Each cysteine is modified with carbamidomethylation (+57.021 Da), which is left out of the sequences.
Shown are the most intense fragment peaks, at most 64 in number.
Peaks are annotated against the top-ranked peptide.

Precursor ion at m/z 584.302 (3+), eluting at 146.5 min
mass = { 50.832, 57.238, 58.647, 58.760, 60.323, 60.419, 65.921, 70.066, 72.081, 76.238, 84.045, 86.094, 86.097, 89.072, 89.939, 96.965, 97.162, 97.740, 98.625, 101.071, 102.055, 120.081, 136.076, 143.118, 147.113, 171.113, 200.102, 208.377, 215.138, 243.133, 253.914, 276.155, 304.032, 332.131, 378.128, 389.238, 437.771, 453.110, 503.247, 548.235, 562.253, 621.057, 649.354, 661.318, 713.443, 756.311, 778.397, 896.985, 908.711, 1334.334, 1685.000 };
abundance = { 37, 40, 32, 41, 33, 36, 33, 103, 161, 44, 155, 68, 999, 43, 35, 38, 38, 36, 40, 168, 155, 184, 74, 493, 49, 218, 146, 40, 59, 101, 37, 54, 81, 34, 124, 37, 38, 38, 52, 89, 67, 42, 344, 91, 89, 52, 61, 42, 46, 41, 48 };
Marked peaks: 70.066 imm. P, 72.081 imm. V, 84.045 imm. E-H2O, 86.097 imm. L/I, 101.071 imm. Q, 102.055 imm. E, 120.081 imm. F, 136.076 imm. Y, 143.118 a2+, 147.113 y1+, 171.113 b2+, 200.102 internal AQ, 215.138 internal LE-CO, 243.133 internal LE, 276.155 y2+, 378.128 internal DDF, 389.238 y3+, 503.247 internal LEPY, 548.235 b5+, 649.354 y5+, 661.318 b6+, 778.397 y6+
Top hit: AVDDFIAQLEPYLEK
Confidence: 99%
Formula: C81H123N17O26
Backbone bonds with an ion: 8 of 14
Measured neutral mass: 1749.884 Da

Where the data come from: Sample from Cryptococcus neoformans VNI. Experimental condition: strain: clinical isolate 2807 (VNI); material: cytoplasmic protein extract of yeast cells; medium: minimal medium. Cleavage enzyme: trypsin. Instrument: Q Exactive HF.